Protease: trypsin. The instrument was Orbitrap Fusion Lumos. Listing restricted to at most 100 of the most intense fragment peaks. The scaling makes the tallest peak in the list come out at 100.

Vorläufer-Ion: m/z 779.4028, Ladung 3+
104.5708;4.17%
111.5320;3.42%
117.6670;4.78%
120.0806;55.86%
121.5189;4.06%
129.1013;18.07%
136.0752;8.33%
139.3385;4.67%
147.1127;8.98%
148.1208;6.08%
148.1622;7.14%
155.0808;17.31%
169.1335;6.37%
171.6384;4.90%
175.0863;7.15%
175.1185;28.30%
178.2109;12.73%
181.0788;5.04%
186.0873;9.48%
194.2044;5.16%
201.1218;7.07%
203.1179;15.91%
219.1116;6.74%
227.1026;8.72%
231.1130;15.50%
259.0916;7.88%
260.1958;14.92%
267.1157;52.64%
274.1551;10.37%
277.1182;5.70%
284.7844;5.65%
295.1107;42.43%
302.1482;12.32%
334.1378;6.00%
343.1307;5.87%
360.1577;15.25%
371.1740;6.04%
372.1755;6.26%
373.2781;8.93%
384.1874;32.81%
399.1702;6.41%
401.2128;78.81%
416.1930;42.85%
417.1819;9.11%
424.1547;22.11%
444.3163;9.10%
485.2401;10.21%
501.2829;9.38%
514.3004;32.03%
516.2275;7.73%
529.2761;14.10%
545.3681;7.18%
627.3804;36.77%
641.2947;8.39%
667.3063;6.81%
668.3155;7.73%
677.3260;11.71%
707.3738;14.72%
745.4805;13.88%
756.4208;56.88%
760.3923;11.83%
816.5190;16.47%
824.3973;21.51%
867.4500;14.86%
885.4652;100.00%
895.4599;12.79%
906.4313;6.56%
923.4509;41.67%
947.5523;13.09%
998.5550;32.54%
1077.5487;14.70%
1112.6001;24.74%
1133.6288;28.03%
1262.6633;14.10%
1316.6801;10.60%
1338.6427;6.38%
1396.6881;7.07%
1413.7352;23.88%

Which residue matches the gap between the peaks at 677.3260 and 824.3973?
Delta = 147.0713; match: phenylalanine (F) (residue mass 147.0684).

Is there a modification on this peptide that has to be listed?
No modifications to list.

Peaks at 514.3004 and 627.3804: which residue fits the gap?
Observed 113.0800, residue mass 113.0841, matched to leucine or isoleucine (L/I).

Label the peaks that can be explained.
175.1185 = y1 | 401.2128 = y3 | 514.3004 = y4 | 627.3804 = y5 | 756.4208 = y6 | 885.4652 = y7 | 998.5550 = y8 | 1112.6001 = y9 | 1316.6801 = y11 | 1413.7352 = y12 | 707.3738 = y12²⁺ | 677.3260 = b6 | 824.3973 = b7 | 923.4509 = b8 | 1077.5487 = b10 | 1338.6427 = b12 | 384.1874 = y3-NH3 | 867.4500 = y7-H2O | 1396.6881 = y12-NH3 | 274.1551 = b2-H2O | 906.4313 = b8-NH3 | 895.4599 = a8 | 155.0808 = int(PG) | 186.0873 = int(GQ) | 219.1116 = int(AF) | 227.1026 = int(PE) | 259.0916 = int(EE) | 302.1482 = int(PGF) | 372.1755 = int(IEE) | 416.1930 = int(PGFN) | 529.2761 = int(PGFNI) | 120.0806 = F immonium | 136.0752 = Y immonium

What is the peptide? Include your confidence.
YKGQEAFVPGFNIEELLPER
Reliability: 98%

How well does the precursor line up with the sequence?
theoretical_mz=779.4022; error=+0.7 ppm.

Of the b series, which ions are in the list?
b6, b7, b8, b10 and b12.